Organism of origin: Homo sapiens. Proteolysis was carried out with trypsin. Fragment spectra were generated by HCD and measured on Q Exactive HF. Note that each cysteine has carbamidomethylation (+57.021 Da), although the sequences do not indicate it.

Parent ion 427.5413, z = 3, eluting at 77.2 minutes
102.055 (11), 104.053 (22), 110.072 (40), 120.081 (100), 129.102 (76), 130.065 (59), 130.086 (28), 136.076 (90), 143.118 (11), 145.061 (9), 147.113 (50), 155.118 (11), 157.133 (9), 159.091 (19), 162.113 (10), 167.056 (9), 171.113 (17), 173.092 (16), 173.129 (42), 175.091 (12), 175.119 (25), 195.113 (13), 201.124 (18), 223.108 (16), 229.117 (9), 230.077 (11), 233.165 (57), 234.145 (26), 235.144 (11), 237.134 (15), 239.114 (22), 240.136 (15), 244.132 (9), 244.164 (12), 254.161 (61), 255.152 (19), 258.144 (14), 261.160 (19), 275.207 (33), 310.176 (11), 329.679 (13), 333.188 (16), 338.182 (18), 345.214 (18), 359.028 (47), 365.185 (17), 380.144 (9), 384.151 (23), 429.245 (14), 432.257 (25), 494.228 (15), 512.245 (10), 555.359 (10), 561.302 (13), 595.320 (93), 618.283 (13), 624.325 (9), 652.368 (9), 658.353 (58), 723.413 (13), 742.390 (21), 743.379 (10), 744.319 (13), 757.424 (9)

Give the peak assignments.
imm(Y) 136.076
y_1-H2O 129.102
b_2 254.161
y_1 147.113
y_1-NH3 130.086
y_2 234.145
imm(M) 104.053
imm(W) 159.091
y_3 365.185
b_2-NH3 237.134
y_4 494.228
y_6 744.319
imm(E) 102.055
int. SYE 380.144
b_5 624.325

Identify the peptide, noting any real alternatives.
1) RPPWSYEMSK - almost certain, 99%